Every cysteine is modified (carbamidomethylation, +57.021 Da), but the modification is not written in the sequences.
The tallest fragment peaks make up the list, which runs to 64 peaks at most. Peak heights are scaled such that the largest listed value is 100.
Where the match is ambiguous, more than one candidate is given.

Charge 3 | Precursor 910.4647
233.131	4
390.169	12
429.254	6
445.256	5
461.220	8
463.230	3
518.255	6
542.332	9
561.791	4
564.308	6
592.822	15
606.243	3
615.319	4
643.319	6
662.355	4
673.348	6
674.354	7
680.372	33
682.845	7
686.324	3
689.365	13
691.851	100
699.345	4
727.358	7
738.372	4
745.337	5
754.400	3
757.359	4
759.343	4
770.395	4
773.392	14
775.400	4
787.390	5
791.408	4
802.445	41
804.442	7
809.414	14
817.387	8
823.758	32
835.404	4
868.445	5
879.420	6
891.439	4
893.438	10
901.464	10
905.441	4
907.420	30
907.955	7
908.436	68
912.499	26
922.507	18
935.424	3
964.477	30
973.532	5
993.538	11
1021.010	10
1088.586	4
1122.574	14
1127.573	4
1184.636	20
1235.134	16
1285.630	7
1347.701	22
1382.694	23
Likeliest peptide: PYPFK[Propionyl]LPDLGYPYEALEPHIDAK (85%)
Elemental formula: C132H189N27O36; Precursor mass error: -2.4 ppm; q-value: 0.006; Precursor neutral mass: 2728.372 Da; Order not fixed by the main ion series: P1-Y2, P3-K5, P7-L9, P18-K23
Interpreted peaks: 691.851 y12²⁺, 802.445 b6, 680.372 y6, 823.758 y21³⁺, 964.477 y17²⁺, 907.420 y16-NH3²⁺, 1382.694 y12, 1347.701 b11, 1184.636 b10, 922.507 y8, 1235.134 y21²⁺, 592.822 b10²⁺, 773.392 y13²⁺, 809.414 y7, 1122.574 y10, 689.365 b5, 390.169 int(PYE), 993.538 y9, 1021.010 y18²⁺, 542.332 int(PFK[Propionyl]L), 682.845 y12-H2O²⁺, 1285.630 y11, 674.354 b11²⁺, 564.308 b9²⁺, 643.319 y11²⁺, 662.355 y6-H2O, 791.408 y7-H2O, 233.131 a2, 561.791 y10²⁺, 463.230 int(PHID)

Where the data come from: The peptides come from proteins digested with trypsin.